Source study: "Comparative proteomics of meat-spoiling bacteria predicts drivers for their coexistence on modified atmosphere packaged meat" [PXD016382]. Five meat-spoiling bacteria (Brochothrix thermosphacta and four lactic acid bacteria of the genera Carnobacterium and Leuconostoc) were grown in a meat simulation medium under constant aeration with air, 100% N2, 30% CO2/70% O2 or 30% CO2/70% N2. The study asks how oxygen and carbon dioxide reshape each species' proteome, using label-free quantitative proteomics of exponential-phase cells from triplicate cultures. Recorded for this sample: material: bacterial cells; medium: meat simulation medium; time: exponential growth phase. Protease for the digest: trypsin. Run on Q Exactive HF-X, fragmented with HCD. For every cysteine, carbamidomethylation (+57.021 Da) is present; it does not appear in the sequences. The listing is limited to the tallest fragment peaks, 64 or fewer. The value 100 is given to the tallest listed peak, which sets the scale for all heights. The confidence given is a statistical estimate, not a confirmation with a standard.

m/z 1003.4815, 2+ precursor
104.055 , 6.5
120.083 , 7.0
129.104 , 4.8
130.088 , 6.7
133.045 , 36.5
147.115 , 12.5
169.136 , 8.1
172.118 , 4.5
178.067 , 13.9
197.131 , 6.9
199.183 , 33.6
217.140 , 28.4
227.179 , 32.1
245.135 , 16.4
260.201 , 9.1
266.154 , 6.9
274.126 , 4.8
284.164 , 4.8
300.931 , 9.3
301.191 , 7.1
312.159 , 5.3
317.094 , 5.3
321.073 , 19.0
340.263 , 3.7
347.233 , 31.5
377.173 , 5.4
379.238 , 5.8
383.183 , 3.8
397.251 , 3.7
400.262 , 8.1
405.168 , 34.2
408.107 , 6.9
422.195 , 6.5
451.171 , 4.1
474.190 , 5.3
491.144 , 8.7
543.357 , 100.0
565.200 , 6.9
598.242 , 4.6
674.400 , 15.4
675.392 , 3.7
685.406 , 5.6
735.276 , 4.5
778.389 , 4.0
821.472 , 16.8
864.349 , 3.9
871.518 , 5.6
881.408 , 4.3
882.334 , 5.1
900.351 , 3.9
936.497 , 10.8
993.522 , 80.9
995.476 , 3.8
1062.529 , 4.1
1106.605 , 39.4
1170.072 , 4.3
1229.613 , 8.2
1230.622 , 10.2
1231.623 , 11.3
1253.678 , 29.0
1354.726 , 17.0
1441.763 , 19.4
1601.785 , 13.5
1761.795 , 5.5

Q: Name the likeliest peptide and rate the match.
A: MLCCSTFLGDFMPVSIK, probability 99%

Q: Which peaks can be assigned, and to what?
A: immonium M 104.055, immonium F 120.083, y1-H2O 129.104, y1-NH3 130.088, immonium C(cam) 133.045, y1 147.115, int(PV-CO) 169.136, int(PV) 197.131, a2 217.140, b2 245.135, y2 260.201, int(PVS-H2O) 266.154, int(LC) 274.126, int(PVS) 284.164, int(CC) 321.073, y3 347.233, a3 377.173, int(PVSI) 397.251, b3 405.168, int(CCS) 408.107, int(GDFM) 451.171, y5 543.357, b4 565.200, y6 674.400, b6-H2O 735.276, y7 821.472, y15(2+) 881.408, b7 900.351, y8 936.497, y9 993.522, y10 1106.605, y11 1253.678, y12 1354.726, y13 1441.763, y14 1601.785